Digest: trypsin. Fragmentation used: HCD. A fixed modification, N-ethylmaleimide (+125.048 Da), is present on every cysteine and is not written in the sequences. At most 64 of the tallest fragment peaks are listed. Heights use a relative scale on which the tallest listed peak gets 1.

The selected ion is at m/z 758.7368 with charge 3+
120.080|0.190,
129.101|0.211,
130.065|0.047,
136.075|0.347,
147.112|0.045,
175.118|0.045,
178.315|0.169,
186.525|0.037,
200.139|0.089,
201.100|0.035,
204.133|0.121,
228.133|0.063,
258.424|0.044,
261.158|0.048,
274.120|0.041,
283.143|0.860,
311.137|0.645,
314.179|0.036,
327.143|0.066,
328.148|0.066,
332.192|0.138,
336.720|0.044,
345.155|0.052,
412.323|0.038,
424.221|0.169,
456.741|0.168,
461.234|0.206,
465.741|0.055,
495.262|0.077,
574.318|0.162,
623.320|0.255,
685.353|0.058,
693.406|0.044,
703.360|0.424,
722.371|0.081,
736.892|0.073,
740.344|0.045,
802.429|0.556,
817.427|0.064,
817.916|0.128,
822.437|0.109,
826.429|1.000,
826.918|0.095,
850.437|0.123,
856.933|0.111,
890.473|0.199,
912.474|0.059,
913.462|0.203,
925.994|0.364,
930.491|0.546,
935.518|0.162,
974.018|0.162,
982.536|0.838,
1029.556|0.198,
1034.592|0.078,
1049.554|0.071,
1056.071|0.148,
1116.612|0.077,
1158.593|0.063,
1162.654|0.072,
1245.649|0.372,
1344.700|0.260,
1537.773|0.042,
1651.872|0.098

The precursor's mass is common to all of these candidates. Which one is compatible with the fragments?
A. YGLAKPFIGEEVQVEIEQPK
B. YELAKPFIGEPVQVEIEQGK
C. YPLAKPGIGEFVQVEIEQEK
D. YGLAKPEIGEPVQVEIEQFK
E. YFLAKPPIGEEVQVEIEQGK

Choice E (YFLAKPPIGEEVQVEIEQGK).

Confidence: 99%
Marked peaks: 826.429 -> y15++, 283.143 -> a2, 982.536 -> y18++, 311.137 -> b2, 802.429 -> y7, 930.491 -> y8, 703.360 -> y6, 1245.649 -> b11, 925.994 -> y17++, 136.075 -> Y immonium, 1344.700 -> b12, 623.320 -> b11++, 129.101 -> y1-H2O, 461.234 -> y4, 913.462 -> y8-NH3, 890.473 -> y16++, 1029.556 -> y9, 120.080 -> F immonium, 424.221 -> b3, 456.741 -> y8-H2O++, 974.018 -> y18-NH3++, 574.318 -> y5, 1056.071 -> y19++, 332.192 -> y3, 817.916 -> y15-NH3++, 204.133 -> y2, 1651.872 -> y15, 200.139 -> internal AK, 1116.612 -> b10, 495.262 -> b4, 736.892 -> b13++, 817.427 -> y15-H2O++, 228.133 -> internal VQ, 1158.593 -> y10, 912.474 -> y8-H2O, 685.353 -> y6-H2O, 465.741 -> y8++, 261.158 -> internal FL, 147.112 -> y1, 1537.773 -> y14-NH3, 314.179 -> y3-H2O